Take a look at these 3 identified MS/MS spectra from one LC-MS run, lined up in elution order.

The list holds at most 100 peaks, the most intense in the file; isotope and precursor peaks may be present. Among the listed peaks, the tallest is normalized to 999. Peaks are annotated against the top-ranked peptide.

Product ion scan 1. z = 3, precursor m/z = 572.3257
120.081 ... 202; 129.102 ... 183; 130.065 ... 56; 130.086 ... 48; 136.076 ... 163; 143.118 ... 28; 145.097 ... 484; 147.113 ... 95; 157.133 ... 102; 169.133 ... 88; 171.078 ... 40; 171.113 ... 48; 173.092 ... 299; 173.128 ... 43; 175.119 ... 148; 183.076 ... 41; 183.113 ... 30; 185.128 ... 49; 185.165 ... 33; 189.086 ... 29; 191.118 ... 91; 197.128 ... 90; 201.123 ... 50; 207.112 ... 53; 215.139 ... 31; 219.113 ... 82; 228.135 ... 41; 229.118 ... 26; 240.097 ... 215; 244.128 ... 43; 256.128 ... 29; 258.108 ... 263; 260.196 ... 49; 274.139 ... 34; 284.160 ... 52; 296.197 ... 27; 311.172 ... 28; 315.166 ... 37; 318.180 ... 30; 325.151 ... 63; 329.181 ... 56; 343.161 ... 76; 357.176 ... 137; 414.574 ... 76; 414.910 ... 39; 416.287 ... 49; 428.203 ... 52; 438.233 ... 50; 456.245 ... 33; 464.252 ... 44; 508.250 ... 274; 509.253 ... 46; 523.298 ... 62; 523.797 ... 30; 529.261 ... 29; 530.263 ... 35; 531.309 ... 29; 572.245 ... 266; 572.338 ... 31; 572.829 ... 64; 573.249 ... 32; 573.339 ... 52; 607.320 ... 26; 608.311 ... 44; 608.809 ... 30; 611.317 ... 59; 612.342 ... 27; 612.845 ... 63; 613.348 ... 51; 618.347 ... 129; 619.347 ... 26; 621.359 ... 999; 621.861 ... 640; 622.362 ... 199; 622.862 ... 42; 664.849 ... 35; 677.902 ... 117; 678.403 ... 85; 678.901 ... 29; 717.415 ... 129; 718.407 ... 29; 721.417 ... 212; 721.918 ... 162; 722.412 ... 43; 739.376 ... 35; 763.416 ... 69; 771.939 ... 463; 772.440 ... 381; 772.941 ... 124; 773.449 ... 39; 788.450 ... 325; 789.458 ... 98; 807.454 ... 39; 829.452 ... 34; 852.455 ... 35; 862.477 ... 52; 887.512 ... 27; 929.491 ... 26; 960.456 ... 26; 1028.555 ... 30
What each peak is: 175.119 -> y1 +R, 523.298 -> y9²⁺, 621.359 -> y11²⁺ +PV, 677.902 -> y12²⁺ +L, 721.417 -> y13²⁺ +S, 771.939 -> y14²⁺ +T, 807.454 -> y15²⁺ +A, 173.092 -> b2 +TA, 274.139 -> b3 +T, 929.491 -> y8-NH3, 1028.555 -> y9-NH3, 612.845 -> y11-NH3²⁺, 256.128 -> b3-H2O, 343.161 -> b4-H2O, 456.245 -> b5-H2O, 145.097 -> a2, 169.133 -> internal PV-CO, 171.078 -> internal TS-H2O, 173.128 -> internal SL-CO, 183.113 -> internal SL-H2O, 189.086 -> internal TS, 197.128 -> internal PV, 201.123 -> internal SL, 296.197 -> internal PVV, 120.081 -> imm F, 523.797 -> y9²⁺ iso1, 613.348 -> y11-NH3²⁺ iso1, 621.861 -> y11²⁺ iso1, 622.362 -> y11²⁺ iso2, 622.862 -> y11²⁺ iso3, 678.403 -> y12²⁺ iso1, 678.901 -> y12²⁺ iso2, 721.918 -> y13²⁺ iso1, 772.440 -> y14²⁺ iso1, 772.941 -> y14²⁺ iso2, 773.449 -> y14²⁺ iso3
Top candidate: TATSLPVVNFGSPLRR, 90%
Bonds covered: 7 of 15
Protein: MAP7 domain-containing protein 2 (MAP7D2, Q96T17)
Protein positions: 262-277

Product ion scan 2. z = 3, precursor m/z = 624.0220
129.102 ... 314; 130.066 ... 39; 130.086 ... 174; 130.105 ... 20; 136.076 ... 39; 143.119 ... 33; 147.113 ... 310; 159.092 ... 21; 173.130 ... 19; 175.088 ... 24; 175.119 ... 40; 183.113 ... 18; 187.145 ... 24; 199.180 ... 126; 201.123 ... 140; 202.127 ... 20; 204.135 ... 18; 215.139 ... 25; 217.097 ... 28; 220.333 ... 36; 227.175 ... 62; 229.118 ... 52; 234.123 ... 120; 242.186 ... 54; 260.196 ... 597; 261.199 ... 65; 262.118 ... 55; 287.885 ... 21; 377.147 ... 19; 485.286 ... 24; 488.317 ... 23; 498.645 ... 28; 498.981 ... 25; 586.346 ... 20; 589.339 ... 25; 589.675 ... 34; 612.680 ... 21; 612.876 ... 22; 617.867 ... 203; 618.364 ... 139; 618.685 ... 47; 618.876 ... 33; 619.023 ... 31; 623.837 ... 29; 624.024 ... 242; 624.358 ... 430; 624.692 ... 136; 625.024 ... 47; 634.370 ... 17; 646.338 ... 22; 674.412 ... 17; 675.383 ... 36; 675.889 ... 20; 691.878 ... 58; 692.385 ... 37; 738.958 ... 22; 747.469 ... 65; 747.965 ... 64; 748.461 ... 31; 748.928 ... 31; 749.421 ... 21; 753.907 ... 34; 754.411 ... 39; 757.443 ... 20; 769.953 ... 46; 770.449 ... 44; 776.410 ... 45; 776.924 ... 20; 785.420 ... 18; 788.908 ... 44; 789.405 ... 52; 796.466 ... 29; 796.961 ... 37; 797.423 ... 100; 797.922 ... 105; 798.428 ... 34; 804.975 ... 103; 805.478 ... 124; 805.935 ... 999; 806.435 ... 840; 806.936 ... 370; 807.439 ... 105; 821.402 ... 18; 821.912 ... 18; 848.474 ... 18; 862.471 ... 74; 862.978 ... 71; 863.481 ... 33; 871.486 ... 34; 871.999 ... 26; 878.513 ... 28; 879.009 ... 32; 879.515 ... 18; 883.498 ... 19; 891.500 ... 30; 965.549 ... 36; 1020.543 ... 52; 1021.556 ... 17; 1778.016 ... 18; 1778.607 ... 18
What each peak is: 147.113 -> y1 +K, 260.196 -> y2 +L, 488.317 -> y4 +LD, 612.876 -> y11²⁺, 747.469 -> y13²⁺ +LR, 498.645 -> y13³⁺, 804.975 -> y14²⁺ +D, 878.513 -> y15²⁺ +F, 262.118 -> b2 +NF, 377.147 -> b3 +D, 646.338 -> b5 +LR, 634.370 -> b11²⁺, 691.878 -> b12²⁺ +D, 805.935 -> b14²⁺ +LD, 862.471 -> b15²⁺ +L, 129.102 -> y1-H2O, 130.086 -> y1-NH3, 242.186 -> y2-H2O, 738.958 -> y13-NH3²⁺, 796.466 -> y14-NH3²⁺, 797.423 -> b14-NH3²⁺, 234.123 -> a2, 624.024 -> p³⁺, 201.123 -> internal DL-CO, 229.118 -> internal DL, 130.105 -> y1-H2O iso1, 202.127 -> internal DL-CO iso1, 261.199 -> y2 iso1, 498.981 -> y13³⁺ iso1, 624.358 -> p³⁺ iso1, 624.692 -> p³⁺ iso2, 625.024 -> p³⁺ iso3, 692.385 -> b12²⁺ iso1, 747.965 -> y13²⁺ iso1, 748.461 -> y13²⁺ iso2, 796.961 -> y14-NH3²⁺ iso1, 797.922 -> b14-NH3²⁺ iso1, 798.428 -> b14-NH3²⁺ iso2, 805.478 -> y14²⁺ iso1, 806.435 -> b14²⁺ iso1, 806.936 -> b14²⁺ iso2, 807.439 -> b14²⁺ iso3, 862.978 -> b15²⁺ iso1, 863.481 -> b15²⁺ iso2, 879.009 -> y15²⁺ iso1, 879.515 -> y15²⁺ iso2
Top candidate: NFDLRPGVIVRDLDLK, 99%
Bonds covered: 8 of 15

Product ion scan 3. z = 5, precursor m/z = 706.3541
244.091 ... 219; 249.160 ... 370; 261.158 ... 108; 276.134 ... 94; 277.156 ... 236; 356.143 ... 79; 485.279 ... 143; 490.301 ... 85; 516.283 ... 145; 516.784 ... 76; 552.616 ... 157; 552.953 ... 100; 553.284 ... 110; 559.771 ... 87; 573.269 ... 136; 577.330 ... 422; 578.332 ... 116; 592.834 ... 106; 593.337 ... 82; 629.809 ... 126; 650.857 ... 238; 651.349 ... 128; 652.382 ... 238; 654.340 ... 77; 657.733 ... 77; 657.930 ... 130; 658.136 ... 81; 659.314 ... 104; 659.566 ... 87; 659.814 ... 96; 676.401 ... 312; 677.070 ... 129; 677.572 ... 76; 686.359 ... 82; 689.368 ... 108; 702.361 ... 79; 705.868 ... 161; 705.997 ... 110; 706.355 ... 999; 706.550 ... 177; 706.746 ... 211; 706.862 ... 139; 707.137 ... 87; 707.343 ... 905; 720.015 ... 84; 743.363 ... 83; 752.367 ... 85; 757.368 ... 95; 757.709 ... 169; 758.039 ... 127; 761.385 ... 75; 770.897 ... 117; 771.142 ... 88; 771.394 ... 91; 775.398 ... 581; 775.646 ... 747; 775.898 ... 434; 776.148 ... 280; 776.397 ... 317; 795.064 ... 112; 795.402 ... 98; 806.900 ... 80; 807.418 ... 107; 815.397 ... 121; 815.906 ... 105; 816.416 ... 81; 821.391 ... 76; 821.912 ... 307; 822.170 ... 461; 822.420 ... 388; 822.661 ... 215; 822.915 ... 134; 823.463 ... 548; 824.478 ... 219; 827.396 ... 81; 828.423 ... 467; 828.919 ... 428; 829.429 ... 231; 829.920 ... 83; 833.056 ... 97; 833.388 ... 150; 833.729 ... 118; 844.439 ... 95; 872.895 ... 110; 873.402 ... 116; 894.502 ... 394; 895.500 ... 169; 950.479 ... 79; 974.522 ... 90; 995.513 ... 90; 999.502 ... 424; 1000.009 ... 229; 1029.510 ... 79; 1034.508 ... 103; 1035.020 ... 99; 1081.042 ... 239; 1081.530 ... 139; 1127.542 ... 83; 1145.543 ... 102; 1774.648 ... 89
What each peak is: 490.301 -> y4, 577.330 -> y5 +S, 676.401 -> y6 +V, 823.463 -> y7 +F, 894.502 -> y8 +A, 516.283 -> y9²⁺ +H, 650.857 -> y12²⁺ +PTA, 828.423 -> y15²⁺ +PEE, 552.616 -> y15³⁺, 757.368 -> y20³⁺, 795.064 -> y21³⁺ +L, 657.733 -> y28⁵⁺, 244.091 -> b3 +DGA, 1145.543 -> b10, 573.269 -> b10²⁺, 629.809 -> b11²⁺ +L, 686.359 -> b12²⁺ +L, 815.397 -> b14²⁺ +EE, 872.895 -> b15²⁺ +D, 743.363 -> b19³⁺, 833.056 -> b22³⁺ +PTA, 770.897 -> y14-H2O²⁺, 706.355 -> p⁵⁺, 276.134 -> internal GAF, 356.143 -> internal PEE, 516.784 -> y9²⁺ iso1, 552.953 -> y15³⁺ iso1, 553.284 -> y15³⁺ iso2, 578.332 -> y5 iso1, 657.930 -> y28⁵⁺ iso1, 658.136 -> y28⁵⁺ iso2, 706.550 -> p⁵⁺ iso1, 706.746 -> p⁵⁺ iso2, 757.709 -> y20³⁺ iso1, 758.039 -> y20³⁺ iso2, 771.394 -> y14-H2O²⁺ iso1, 795.402 -> y21³⁺ iso1, 815.906 -> b14²⁺ iso1, 828.919 -> y15²⁺ iso1, 833.388 -> b22³⁺ iso1, 833.729 -> b22³⁺ iso2, 873.402 -> b15²⁺ iso1, 895.500 -> y8 iso1
Top candidate: DGAWGAFRHFLLEEDKPEEPTAHAFVSTLTR, 99%
Bonds covered: 14 of 30
Protein: Fatty acid synthase (FASN, P49327)
Protein positions: 1508-1538

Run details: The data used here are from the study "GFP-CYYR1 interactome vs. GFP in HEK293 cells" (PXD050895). The sample was taken from Homo sapiens. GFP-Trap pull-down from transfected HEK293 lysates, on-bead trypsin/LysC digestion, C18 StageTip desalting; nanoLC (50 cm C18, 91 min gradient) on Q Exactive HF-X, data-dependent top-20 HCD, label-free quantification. Conditions of this sample: strain: HEK293; material: cell lysate; extract: GFP-Trap affinity pull-down. Proteins were digested with trypsin. The fragmentation method was HCD, and the measurements were made on Q Exactive HF-X.